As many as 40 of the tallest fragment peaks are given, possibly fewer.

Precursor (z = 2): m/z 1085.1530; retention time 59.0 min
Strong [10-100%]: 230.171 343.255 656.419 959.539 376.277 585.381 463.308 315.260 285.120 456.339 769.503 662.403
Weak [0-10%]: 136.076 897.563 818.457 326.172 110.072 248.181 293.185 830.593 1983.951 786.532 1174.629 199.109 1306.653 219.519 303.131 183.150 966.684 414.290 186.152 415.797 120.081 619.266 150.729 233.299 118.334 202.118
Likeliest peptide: [TMT6plex]-LLEALQLSLPAEAQSK[TMT6plex]
Match probability: 0.99
Chemical formula: C92[13C]8H171N21[15N]2O29 | Monoisotopic mass: 2168.2822 Da | Share of listed intensity explained: 70% | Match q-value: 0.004 | Protein: Rho GTPase-activating protein 6 (Arhgap6, O54834) | Measured neutral mass: 2168.291 Da | Order not fixed by the main ion series: L7-L9, P10-E12, A13-Q14
Peak labels:
y1 376.277
y2 463.308
y4 662.403
y7 959.539
b1 343.255
b2 456.339
b3 585.381
b4 656.419
b5 769.503
b6 897.563
a1 315.260
cleaved tag 230.171

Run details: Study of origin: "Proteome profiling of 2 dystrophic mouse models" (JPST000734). The sample analysed here came from Mus musculus. The sample: strain: C57BL/6 background; material: tibialis anterior muscle; health: mixed: healthy and Duchenne muscular dystrophy models; multiplexed genotypes: wild type, mdx, mdx52 (3 mice each); fraction: IEF fraction 49. Cleavage enzyme: trypsin. Spectra were acquired by HCD fragmentation; the instrument was Q Exactive.